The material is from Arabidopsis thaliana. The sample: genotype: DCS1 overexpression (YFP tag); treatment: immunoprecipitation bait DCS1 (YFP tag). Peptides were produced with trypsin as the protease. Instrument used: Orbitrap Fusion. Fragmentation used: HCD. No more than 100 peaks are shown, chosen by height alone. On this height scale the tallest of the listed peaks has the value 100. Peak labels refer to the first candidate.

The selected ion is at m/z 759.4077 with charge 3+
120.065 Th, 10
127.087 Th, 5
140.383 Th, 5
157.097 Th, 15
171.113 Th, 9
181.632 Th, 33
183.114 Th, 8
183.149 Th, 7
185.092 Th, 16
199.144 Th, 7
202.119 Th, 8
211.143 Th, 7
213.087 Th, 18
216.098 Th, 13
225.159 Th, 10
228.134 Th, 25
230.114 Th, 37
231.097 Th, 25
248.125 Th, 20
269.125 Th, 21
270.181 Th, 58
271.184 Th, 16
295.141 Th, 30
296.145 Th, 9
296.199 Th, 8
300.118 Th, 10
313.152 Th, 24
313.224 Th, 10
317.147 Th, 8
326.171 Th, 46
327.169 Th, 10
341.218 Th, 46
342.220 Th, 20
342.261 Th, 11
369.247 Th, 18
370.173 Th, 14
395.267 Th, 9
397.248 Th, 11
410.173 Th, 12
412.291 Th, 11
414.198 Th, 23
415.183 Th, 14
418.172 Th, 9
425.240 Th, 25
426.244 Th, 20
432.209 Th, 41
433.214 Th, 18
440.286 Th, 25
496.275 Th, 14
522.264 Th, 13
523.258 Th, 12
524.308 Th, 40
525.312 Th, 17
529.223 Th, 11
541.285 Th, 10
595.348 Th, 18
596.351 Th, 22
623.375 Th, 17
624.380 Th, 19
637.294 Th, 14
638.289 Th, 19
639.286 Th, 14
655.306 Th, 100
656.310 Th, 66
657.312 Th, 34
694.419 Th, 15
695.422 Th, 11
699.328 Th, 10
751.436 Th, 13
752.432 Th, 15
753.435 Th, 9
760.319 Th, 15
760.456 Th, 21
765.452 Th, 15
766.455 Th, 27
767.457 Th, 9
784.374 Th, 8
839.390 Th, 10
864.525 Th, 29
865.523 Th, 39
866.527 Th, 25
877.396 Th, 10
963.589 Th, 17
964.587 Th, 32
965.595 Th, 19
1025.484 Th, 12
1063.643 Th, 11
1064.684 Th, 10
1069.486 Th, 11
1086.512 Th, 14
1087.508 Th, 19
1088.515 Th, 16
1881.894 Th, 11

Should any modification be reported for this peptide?
None.

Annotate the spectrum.
y(1) +T (120.065) | y(2) +Q (248.125) | y(4) +PS (432.209) | y(11) (1086.512) | b(2) +VG (157.097) | b(3) +L (270.181) | b(4) +V (369.247) | b(5) +A (440.286) | b(8) +PID (765.452) | b(9) +V (864.525) | b(10) +V (963.589) | y(2)-18 (230.114) | y(2)-17 (231.097) | y(3)-18 (317.147) | y(4)-18 (414.198) | y(4)-17 (415.183) | y(5)-18 (529.223) | y(7)-18 (699.328) | y(11)-17 (1069.486) | a(5) (412.291) | internal PGN (269.125) | internal PSQ-18 (295.141) | internal DPS (300.118) | internal PSQ (313.152) | internal PID (326.171) | internal GLVA (341.218) | internal PGNT (370.173) | internal PIDV (425.240) | internal PIDVV (524.308) | internal PIDVVV (623.375) | b(3) iso1 (271.184) | internal PSQ-18 iso1 (296.145) | internal GLVA iso1 (342.220) | y(4) iso1 (433.214) | internal PIDVV iso1 (525.312) | y(11) iso1 (1087.508) | y(11) iso2 (1088.515)

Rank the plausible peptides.
VGLVAPIDVVVQPGNTGLDPSQT [confident]

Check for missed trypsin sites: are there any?
Missed sites: 0.

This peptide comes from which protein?
Large ribosomal subunit protein uL10z (RPP0A, O04204), residues 116 to 138 (not unique: other genes encoding it, 6).